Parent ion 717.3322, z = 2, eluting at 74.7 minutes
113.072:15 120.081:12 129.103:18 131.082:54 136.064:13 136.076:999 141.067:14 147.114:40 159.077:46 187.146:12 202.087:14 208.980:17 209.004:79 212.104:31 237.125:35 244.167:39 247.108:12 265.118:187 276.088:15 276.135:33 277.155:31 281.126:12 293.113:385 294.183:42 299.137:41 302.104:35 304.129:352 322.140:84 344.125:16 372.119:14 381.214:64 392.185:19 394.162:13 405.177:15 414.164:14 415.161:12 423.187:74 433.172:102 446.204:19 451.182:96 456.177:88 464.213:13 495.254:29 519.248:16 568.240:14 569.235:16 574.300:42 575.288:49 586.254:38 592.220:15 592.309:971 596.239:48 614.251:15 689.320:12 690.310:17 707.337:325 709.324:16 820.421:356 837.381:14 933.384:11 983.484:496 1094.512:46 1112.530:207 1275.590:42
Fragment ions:
mz,ion
147.114,y1+ +K
294.183,y2+ +F
381.214,y3+ +S
495.254,y4+ +N
592.309,y5+ +P
707.337,y6+ +D
820.421,y7+ +L
983.484,y8+ +Y
1112.530,y9+ +E
1275.590,y10+ +Y
159.077,b2+ +GT
322.140,b3+ +Y
451.182,b4+ +E
614.251,b5+ +Y
129.103,y1-H2O+
277.155,y2-NH3+
574.300,y5-H2O+
575.288,y5-NH3+
689.320,y6-H2O+
690.310,y6-NH3+
1094.512,y9-H2O+
141.067,b2-H2O+
304.129,b3-H2O+
433.172,b4-H2O+
596.239,b5-H2O+
709.324,b6-H2O+
131.082,a2+
423.187,a4+
586.254,a5+
212.104,PN internal
237.125,TY-CO internal
247.108,TY-H2O internal
265.118,TY internal
281.126,PNS-H2O internal
293.113,YE internal
299.137,PNS internal
392.185,YLD internal
394.162,TYE internal
414.164,DPNS internal
446.204,PNSF internal
456.177,YEY internal
120.081,imm(F)
136.076,imm(Y)
Assignment: GTYEYLDPNSFK
Certainty: very high
PTMs: none | Molecular formula: C66H92N14O22 | Error: -0.8 ppm | Explained intensity: 93%

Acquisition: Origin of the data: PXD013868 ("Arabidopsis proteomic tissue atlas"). Taxon: Arabidopsis thaliana. Sample details: strain: Columbia-0; genotype: wild type. Digest: trypsin. Tandem mass spectra were obtained on Q Exactive HF by means of HCD fragmentation.